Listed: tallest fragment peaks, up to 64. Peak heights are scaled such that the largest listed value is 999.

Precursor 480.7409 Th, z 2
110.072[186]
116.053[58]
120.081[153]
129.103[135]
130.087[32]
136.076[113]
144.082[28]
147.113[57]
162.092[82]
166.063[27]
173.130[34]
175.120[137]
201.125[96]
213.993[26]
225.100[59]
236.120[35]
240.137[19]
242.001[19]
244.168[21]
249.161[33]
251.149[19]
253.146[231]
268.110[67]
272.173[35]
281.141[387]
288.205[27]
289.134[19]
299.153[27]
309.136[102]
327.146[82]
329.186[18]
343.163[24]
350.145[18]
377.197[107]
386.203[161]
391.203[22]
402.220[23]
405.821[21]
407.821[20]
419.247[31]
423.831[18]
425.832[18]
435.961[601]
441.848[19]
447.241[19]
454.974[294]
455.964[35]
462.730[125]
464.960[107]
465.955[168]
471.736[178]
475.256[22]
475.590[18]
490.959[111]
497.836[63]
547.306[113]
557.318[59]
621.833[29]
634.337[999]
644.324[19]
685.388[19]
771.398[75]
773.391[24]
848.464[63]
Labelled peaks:
* 175.120 = y1
* 419.247 = y3
* 547.306 = y4
* 634.337 = y5
* 771.398 = y6
* 386.203 = y6^2
* 327.146 = b2
* 289.134 = y2-17
* 402.220 = y3-17
* 377.197 = y6-18^2
* 309.136 = b2-18
* 162.092 = a1
* 299.153 = a2
* 471.736 = prec-18^2
* 225.100 = int HS
* 329.186 = int SQL
* 110.072 = imm(H)
* 120.081 = imm(F)
Putative peptide: (+42.01)-FHSQLMR - 99%
Elemental formula: C42H65N13O11S
Monoisotopic mass: 959.4647 Da
Share of listed intensity explained: 43%
Protein's organism: Homo sapiens
Neutral mass: 959.467 Da

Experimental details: Biological source: Homo sapiens. For digestion, trypsin was used. Tandem mass spectra were obtained by HCD.